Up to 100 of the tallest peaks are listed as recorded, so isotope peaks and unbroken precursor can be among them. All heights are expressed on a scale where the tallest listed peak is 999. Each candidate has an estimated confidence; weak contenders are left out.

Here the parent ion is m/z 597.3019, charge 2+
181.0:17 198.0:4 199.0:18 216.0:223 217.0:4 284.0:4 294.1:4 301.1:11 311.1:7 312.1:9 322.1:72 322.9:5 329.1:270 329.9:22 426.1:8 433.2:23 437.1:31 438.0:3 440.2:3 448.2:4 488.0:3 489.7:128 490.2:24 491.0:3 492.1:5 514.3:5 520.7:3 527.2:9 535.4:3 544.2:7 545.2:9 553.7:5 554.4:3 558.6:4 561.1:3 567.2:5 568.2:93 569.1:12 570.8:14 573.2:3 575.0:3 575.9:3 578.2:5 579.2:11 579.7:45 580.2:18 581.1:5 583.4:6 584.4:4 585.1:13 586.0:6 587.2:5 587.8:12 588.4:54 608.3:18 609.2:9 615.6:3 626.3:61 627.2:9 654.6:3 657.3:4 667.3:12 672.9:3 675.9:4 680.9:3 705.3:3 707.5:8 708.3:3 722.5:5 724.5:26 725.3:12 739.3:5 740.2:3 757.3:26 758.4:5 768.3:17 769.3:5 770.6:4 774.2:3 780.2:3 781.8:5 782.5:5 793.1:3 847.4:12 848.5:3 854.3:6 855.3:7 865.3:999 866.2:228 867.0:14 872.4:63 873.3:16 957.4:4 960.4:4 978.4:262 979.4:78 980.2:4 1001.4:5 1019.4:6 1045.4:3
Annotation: 322.1 y2 +FR, 437.1 y3 +D, 568.2 y4 +M, 865.3 y7 +PTV, 433.2 y7²⁺, 978.4 y8 +L, 489.7 y8²⁺, 216.0 b2 +SQ, 329.1 b3 +L, 626.3 b6 +PTV, 757.3 b7 +M, 872.4 b8 +D, 588.4 precursor-H2O²⁺, 438.0 y3+i, 569.1 y4+i, 627.2 b6+i, 758.4 b7+i, 866.2 y7+i, 873.3 b8+i, 979.4 y8+i
Top candidate: SQLPTVMDFR, probability 0.99
Modified residues: none
Precursor error: -1.5 ppm
Backbone bonds with an ion: 5 of 9
From protein: Apolipoprotein B-100 (APOB, P04114)
Protein positions: 622-631
Protein's organism: Homo sapiens
Neutral mass: 1192.589 Da
Peptide ends: one end was not made by the enzyme
Residues the ladder does not order: S1-Q2, P4-V6, F9-R10

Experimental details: The sample was obtained from Homo sapiens. The digest was prepared with trypsin. Data acquired on LTQ Orbitrap Velos. Fragments were measured at unit resolution, so match them within 0.5 m/z.